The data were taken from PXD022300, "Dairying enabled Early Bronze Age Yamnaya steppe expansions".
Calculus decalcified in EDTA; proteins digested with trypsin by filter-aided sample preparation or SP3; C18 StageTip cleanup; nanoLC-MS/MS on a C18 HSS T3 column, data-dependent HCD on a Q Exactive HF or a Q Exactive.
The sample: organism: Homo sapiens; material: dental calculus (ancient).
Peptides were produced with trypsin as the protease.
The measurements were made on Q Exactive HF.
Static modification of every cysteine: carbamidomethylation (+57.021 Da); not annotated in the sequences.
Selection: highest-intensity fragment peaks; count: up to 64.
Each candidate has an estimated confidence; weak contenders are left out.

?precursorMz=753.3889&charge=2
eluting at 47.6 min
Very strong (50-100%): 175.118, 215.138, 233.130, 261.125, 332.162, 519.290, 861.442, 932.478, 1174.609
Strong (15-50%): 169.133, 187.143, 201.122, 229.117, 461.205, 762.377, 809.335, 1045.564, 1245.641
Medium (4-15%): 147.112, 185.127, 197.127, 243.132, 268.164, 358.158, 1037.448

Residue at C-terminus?
Lysine, i.e. K.

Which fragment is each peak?
y1 = 147.11, internal LA = 185.13, b2-CH4SO = 197.13, internal EL-CO = 215.14, a2 = 233.13, internal EL = 243.13, b2 = 261.13, b3-CH4SO = 268.16, b3 = 332.16, b4 = 461.21, y5 = 519.29, y7 = 762.38, y8 = 861.44, y9 = 932.48, y10 = 1045.56, y11 = 1174.61, y12 = 1245.64

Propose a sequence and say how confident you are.
M[+15.9949]LAELAVNEPAGFK
Assignment confidence: almost certain, 99%

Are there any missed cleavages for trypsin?
No.